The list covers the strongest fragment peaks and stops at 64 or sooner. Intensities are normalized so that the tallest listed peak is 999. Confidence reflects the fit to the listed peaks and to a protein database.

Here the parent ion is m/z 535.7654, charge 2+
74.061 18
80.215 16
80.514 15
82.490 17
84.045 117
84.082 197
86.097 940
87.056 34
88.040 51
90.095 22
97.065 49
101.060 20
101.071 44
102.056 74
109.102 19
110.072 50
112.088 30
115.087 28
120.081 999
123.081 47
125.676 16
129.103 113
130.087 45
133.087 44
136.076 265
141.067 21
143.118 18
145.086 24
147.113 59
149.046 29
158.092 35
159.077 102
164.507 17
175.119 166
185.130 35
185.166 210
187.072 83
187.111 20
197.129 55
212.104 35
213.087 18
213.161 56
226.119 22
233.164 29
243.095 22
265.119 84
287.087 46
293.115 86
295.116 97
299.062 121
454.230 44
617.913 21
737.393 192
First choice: unknown

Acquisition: The peptides result from digestion with trypsin. Measurements were performed with Q Exactive Plus as the instrument. Fragments with a clear isotope pattern were recalculated as singly charged ions.